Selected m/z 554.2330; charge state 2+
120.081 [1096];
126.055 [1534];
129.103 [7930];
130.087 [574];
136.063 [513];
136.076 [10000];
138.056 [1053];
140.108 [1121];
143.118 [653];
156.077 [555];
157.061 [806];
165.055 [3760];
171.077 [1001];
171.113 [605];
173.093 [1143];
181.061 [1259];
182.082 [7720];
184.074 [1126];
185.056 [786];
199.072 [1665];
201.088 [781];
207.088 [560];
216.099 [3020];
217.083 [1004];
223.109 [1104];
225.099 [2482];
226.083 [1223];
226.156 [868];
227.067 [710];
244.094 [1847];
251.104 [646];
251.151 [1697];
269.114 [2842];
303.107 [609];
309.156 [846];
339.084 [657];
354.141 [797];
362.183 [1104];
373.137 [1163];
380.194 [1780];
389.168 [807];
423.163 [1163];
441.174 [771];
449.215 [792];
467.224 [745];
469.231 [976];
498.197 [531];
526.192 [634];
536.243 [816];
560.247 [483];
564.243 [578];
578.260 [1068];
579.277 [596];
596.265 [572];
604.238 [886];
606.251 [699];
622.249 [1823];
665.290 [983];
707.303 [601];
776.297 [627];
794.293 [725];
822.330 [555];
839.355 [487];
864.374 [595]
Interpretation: NEEIHSESY - near certain, 99%
Mods: none; Molecular formula: C46H66N12O20; Bonds covered: 5 of 8; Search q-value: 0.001; From protein: Biorientation of chromosomes in cell division protein 1-like 1 (BOD1L1, Q8NFC6); Organism: Homo sapiens; Measured neutral mass: 1106.451 Da
Ion assignments: 136.076 = imm(Y) | 182.082 = y1 | 216.099 = a2 | 269.114 = y2 | 244.094 = b2 | 622.249 = y5 | 380.194 = int(EIH) | 226.083 = b2-18 | 373.137 = b3 | 362.183 = int(EIH-18) | 604.238 = y5-18 | 354.141 = int(HSE) | 441.174 = int(HSES) | 467.224 = int(EIHS) | 227.067 = b2-17 | 606.251 = b5-17 | 251.104 = y2-18 | 864.374 = y7 | 822.330 = b7-17 | 839.355 = b7

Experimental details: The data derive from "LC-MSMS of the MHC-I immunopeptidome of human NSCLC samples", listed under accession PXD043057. The analysed material came from Homo sapiens. The sample: material: lung tumor tissue; clinical group: non-small cell lung carcinoma; extract: MHC class I immunoprecipitation (W6/32), eluted peptides. There was no protease digestion in this experiment. Instrument = orbitrap.